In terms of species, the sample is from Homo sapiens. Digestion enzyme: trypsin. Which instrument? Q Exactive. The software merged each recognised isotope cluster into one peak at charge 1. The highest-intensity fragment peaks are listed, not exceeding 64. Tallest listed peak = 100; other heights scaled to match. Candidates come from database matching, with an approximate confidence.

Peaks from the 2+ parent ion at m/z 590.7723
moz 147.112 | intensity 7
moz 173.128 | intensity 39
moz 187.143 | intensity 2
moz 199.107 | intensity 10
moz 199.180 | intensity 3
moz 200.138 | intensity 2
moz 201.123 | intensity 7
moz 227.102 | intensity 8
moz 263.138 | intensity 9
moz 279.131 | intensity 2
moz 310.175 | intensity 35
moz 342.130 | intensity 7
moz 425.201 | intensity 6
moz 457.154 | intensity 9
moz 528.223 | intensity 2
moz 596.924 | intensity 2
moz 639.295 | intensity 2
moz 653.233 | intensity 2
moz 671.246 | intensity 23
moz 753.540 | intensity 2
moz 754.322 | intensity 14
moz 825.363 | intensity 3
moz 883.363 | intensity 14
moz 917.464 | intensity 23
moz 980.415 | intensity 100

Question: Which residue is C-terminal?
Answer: It is lysine (K).

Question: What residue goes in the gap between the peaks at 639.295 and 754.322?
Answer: With a residue mass of 115.027, aspartate (D) matches the gap of 115.027.

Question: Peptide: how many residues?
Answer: 10 amino acid residues.

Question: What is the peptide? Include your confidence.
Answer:
1) SLPEDDVDYK (confidence 0.99)

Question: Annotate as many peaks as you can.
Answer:
147.112 y1
173.128 a2
199.107 int PE-CO
201.123 b2
227.102 int PE
310.175 y2
342.130 int PED
425.201 y3
457.154 int PEDD
639.295 y5
671.246 int PEDDVD
754.322 y6
883.363 y7
980.415 y8

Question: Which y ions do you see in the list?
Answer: y1, y2, y3, y5, y6, y7 and y8.

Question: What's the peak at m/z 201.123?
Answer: For m/z 201.123, the assignment is b2: the first 2 residues (SL), charge 1+.

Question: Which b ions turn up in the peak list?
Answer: b2.

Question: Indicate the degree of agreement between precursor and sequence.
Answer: Error in ppm: +0.4 (calculated m/z 590.7721).